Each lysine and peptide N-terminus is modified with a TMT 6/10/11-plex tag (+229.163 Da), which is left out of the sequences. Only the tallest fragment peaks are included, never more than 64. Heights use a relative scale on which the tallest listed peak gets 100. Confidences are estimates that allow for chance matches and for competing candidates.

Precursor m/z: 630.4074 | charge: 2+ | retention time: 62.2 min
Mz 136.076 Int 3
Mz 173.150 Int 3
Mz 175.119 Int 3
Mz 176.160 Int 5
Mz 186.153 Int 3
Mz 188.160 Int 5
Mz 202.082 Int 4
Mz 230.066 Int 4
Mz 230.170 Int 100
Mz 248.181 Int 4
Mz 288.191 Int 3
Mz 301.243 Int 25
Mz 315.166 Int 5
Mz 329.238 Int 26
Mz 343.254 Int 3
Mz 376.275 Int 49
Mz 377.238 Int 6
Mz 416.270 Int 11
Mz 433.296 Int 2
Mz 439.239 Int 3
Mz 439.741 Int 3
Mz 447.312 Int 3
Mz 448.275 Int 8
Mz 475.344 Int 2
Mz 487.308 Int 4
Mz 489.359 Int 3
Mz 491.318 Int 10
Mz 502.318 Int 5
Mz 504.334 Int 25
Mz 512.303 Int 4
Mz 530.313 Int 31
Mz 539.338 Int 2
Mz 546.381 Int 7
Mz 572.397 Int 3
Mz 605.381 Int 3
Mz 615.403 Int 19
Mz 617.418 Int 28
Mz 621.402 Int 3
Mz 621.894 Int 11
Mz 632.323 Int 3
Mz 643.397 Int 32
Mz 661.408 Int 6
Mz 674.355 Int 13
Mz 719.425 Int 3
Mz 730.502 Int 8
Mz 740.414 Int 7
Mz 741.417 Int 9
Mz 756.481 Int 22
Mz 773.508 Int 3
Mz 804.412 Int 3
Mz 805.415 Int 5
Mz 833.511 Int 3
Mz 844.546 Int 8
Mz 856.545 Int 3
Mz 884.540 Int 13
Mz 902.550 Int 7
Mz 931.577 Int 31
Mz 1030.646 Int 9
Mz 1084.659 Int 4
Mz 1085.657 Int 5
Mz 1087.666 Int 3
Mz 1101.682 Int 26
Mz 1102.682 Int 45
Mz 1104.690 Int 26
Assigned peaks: 376.28 = y1 +K | 504.33 = y2 +Q | 617.42 = y3 +L | 730.50 = y4 +I | 844.55 = y5 +N | 931.58 = y6 +S | 329.24 = b1 +V | 416.27 = b2 +S | 530.31 = b3 +N | 643.40 = b4 +I | 756.48 = b5 +L | 884.54 = b6 +Q | 487.31 = y2-NH3 | 512.30 = b3-H2O | 301.24 = a1 | 502.32 = a3 | 615.40 = a4 | 856.55 = a6 | 621.40 = precursor-H2O++ | 621.89 = precursor-NH3++ | 202.08 = int(SN) | 315.17 = int(SNI) | 230.17 = whole tag
Assignment: VSNILQK - very strong, 99%
Mods: only the fixed ones
Molecular formula: C51[13C]8H104N12[15N]2O15
Precursor error: -1.0 ppm
Bond coverage: 6 of 6
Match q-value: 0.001
Source protein: Serine protease inhibitor 27A (Spn27A, Q9V3N1)
Residues: 377-383
Order taken from the database: none

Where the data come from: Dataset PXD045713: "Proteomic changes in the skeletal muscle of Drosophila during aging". Taxonomy: Drosophila melanogaster. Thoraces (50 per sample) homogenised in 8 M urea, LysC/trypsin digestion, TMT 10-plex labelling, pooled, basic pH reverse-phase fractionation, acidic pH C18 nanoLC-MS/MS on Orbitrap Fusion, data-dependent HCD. The digesting enzyme was trypsin. The mass spectrometer used was Orbitrap Fusion, with HCD as the fragmentation method.